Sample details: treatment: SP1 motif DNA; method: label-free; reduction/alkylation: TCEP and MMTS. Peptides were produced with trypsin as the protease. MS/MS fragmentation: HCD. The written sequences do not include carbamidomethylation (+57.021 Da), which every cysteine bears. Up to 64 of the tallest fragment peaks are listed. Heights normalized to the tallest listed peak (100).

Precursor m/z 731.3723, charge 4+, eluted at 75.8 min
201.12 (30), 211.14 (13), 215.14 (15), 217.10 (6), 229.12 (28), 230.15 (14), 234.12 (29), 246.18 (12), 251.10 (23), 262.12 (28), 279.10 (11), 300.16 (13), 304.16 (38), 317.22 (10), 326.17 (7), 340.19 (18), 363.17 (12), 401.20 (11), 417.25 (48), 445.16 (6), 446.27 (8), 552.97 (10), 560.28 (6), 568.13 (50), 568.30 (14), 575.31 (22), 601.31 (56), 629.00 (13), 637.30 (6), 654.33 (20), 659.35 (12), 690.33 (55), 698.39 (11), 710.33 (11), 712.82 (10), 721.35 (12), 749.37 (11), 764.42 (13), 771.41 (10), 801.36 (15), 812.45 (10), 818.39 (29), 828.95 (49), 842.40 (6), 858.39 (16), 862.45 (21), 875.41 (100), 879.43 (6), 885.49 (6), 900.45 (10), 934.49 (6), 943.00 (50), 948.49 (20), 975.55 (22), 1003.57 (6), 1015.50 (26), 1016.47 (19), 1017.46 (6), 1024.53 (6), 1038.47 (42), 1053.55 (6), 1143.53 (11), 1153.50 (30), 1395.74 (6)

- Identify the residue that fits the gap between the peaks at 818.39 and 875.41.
  The separation is 57.02, consistent with glycine (G) at residue mass 57.02.

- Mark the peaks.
  875.41 (y8) | 690.33 (y6) | 943.00 (b15 2+) | 828.95 (b13 2+) | 1038.47 (y9) | 1153.50 (y10) | 201.12 (int(ID-CO)) | 818.39 (y7) | 234.12 (a2) | 262.12 (b2) | 229.12 (int(ID)) | 251.10 (int(DY-CO)) | 575.31 (y5) | 862.45 (b7-NH3) | 654.33 (b5) | 340.19 (int(PLE)) | 858.39 (y8-NH3) | 801.36 (y7-NH3) | 230.15 (int(TK)) | 764.42 (b12 2+) | 629.00 (b15 3+) | 211.14 (int(PL)) | 300.16 (int(EAV)) | 363.17 (b3) | 246.18 (y2) | 659.35 (b10 2+) | 279.10 (int(DY)) | 317.22 (y3) | 552.97 (b13 3+) | 446.27 (y4) | 445.16 (int(DEEA)) | 637.30 (b5-NH3) | 934.49 (b15-NH3 2+) | 885.49 (b14 2+) | 1024.53 (b16 2+)

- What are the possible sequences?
  * NFTKYPKKFYPLEIDYGQDEEAVK 0.99